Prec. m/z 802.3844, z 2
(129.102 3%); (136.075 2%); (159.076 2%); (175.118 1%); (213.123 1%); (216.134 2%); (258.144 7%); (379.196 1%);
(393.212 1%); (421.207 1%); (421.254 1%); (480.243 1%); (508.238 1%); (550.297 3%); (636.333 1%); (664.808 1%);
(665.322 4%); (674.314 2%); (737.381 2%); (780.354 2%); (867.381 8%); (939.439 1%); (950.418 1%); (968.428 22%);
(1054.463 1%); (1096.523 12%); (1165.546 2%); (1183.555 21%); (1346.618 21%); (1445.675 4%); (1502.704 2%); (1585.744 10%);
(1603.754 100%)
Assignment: TGVYSKTSDDEVFR (prob. 99%)
Mods: none | Chemical formula: C69H106N18O26 | Theoretical neutral mass: 1602.7526 Da | Precursor error: +1.0 ppm | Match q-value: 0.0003 | Protein: Carboxypeptidase D (CPD, E1BLR9) | Location: 275-288 | Precursor neutral mass: 1602.754 Da | Residues whose order the peaks leave open: V12-F13
Annotated peaks: y1 at 175.118 | y3 at 421.254 | y4 at 550.297 | y5 at 665.322 | y6 at 780.354 | y7 at 867.381 | y8 at 968.428 | y9 at 1096.523 | y10 at 1183.555 | y11 at 1346.618 | y12 at 1445.675 | y13 at 1502.704 | b2 at 159.076 | b3 at 258.144 | b4 at 421.207 | b5 at 508.238 | b6 at 636.333 | b7 at 737.381 | b9 at 939.439 | b10 at 1054.463 | y8-H2O at 950.418 | y10-H2O at 1165.546 | y11-H2O++ at 664.808 | a4 at 393.212 | a5 at 480.243 | parent at 1603.754 | int(SK) at 216.134 | int(YSK) at 379.196 | immonium Y at 136.075

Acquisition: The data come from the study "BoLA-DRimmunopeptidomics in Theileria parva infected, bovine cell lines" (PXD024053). The sample is from Bos taurus. Peptides analyzed as is, no protease digest.